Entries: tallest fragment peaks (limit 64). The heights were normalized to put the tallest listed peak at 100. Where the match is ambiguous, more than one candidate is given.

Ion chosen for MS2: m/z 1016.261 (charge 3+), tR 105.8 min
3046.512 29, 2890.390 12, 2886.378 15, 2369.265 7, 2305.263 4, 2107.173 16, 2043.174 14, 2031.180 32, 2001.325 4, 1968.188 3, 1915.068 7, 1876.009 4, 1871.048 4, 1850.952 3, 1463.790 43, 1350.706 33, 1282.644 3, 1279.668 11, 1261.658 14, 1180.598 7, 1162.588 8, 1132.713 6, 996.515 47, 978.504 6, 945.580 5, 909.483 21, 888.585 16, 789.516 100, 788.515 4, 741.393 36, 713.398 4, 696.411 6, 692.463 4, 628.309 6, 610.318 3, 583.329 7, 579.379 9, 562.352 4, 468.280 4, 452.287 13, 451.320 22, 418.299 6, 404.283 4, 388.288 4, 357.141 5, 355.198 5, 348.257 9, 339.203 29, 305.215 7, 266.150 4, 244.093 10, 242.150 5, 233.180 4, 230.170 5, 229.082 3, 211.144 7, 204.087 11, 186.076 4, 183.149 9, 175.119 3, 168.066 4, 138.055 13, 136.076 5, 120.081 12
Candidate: [TMTpro]-YC[Carbamidomethyl]LPASPSVALPIQIMLVPLQK[TMTpro]
Estimated confidence: very high, 99%
Calculated mass: 3045.7620 Da; Explained intensity: 65%; Cleavages seen: 15 of 21; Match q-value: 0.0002
Assignments:
mz,ion
451.320,y1
579.379,y2
692.463,y3
789.516,y4
888.585,y5
1132.713,y7
468.280,b1
628.309,b2
741.393,b3
909.483,b5
996.515,b6
1180.598,b8
1279.668,b9
1350.706,b10
1463.790,b11
1915.068,b15
562.352,y2-NH3
978.504,b6-H2O
1162.588,b8-H2O
1261.658,b9-H2O
713.398,a3
183.149,int(LP-CO)
211.144,int(LP)
242.150,int(IQ)
339.203,int(PIQ)
355.198,int(PSVA)
452.287,int(LPIQ)
583.329,int(PIQIM)
696.411,int(PIQIML)
136.076,immonium Y
305.215,tag ion

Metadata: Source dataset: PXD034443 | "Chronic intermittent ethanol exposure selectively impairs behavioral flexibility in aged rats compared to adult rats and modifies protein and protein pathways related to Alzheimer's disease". Species of origin: Rattus norvegicus. Experimental condition: material: hippocampus; time: aged (70 weeks old at start); tmt mix: ethanol gavage and water gavage rats; fraction: 6. The peptides come from proteins digested with trypsin. Spectra were acquired on Q Exactive HF.